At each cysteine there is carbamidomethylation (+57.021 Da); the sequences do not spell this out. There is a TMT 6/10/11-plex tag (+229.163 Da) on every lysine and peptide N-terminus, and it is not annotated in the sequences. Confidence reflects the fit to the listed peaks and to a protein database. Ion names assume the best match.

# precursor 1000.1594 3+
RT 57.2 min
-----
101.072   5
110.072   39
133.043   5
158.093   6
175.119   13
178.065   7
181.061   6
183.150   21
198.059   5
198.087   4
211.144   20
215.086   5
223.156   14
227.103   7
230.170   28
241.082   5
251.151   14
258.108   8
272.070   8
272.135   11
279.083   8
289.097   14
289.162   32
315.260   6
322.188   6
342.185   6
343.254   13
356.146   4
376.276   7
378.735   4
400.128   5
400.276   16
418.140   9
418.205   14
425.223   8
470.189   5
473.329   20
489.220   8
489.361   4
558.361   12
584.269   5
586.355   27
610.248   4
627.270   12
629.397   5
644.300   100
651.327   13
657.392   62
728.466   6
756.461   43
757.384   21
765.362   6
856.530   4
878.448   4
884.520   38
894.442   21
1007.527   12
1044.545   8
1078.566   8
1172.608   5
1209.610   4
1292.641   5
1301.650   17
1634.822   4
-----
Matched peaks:
y1: 175.119
y2: 289.162
y3: 418.205
y5: 644.300
y6: 757.384
y7: 894.442
y8: 1007.527
y9: 1078.566
y10: 1209.610
b1: 343.254
b2: 400.276
b3: 586.355
b4: 657.392
b5: 756.461
b6: 884.520
b7: 1044.545
b8: 1172.608
b9: 1301.650
y1-NH3: 158.093
y2-NH3: 272.135
y5-NH3: 627.270
y11-CH4SO: 1292.641
a1: 315.260
a3: 558.361
a4: 629.397
a5: 728.466
a6: 856.530
internal PL-CO: 183.150
internal PL: 211.144
internal LH-CO: 223.156
internal EP: 227.103
internal LH: 251.151
internal QE: 258.108
internal MM(+15.99): 279.083
internal QC: 289.097
internal ALH: 322.188
internal PLM: 342.185
internal PEE: 356.146
internal CQE-H2O: 400.128
internal CQE: 418.140
internal PEEN: 470.189
internal PLMM(+15.99): 489.220
immonium Q: 101.072
immonium H: 110.072
immonium C(cam): 133.043
whole tag: 230.170
Sequences that fit:
1. LGWAVQCQEPLMM(+15.99)MALHIPEENR - toss-up
2. LGWAVQCQEPLM(+15.99)MMALHIPEENR - toss-up
The site of the modification is ambiguous.
Taxon: Mus musculus

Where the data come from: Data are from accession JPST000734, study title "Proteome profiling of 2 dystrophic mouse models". Sample species: Mus musculus. Conditions of this sample: strain: C57BL/6 background; material: tibialis anterior muscle; health: mixed: healthy and Duchenne muscular dystrophy models; time: 16 weeks of age; multiplexed genotypes: wild type, mdx, mdx52 (3 mice each); fraction: IEF fraction 66. Peptides were produced with trypsin as the protease. MS2 spectra: HCD, acquired on Q Exactive.